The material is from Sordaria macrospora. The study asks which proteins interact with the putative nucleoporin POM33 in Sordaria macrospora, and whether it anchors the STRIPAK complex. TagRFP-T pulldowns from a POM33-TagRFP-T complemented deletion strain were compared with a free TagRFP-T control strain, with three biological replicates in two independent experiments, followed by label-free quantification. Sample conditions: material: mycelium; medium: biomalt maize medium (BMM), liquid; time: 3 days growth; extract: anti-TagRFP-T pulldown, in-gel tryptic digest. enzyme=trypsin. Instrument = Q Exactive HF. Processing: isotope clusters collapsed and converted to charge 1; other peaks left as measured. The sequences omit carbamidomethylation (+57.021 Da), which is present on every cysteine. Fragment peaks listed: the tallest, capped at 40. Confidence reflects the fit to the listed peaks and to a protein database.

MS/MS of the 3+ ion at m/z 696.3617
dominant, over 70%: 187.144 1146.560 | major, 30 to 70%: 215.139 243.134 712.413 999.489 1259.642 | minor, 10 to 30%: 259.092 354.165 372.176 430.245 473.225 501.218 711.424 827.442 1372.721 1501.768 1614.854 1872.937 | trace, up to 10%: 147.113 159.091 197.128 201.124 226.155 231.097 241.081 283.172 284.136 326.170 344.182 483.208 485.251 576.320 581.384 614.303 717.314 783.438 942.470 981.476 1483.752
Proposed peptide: TLEEIEILFGDDGPKPWK, confident
Modifications: none; Elemental formula: C97H147N21O30; Monoisotopic mass: 2086.0623 Da; Precursor error: +0.5 ppm; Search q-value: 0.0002; Species: Sordaria macrospora; Order not shown by the fragments: T1-L2, G13-K15, P16-W17
Annotated peaks: {"187.14": "a(2)", "1146.56": "y(10)", "1259.64": "y(11)", "999.49": "y(9)", "215.14": "b(2)", "712.41": "y(6)", "243.13": "int. LE", "430.25": "y(3)", "372.18": "int. LEE", "259.09": "int. EE", "1501.77": "y(13)", "1872.94": "y(16)", "827.44": "y(7)", "501.22": "int. EEIE", "1372.72": "y(12)", "354.17": "int. LEE-H2O", "1614.85": "y(14)", "473.23": "b(4)", "942.47": "y(8)", "344.18": "b(3)", "326.17": "b(3)-H2O", "197.13": "b(2)-H2O", "226.16": "int. PK", "1483.75": "y(13)-H2O", "147.11": "y(1)", "159.09": "imm. W", "231.10": "int. EE-CO", "981.48": "y(9)-H2O", "241.08": "int. EE-H2O"}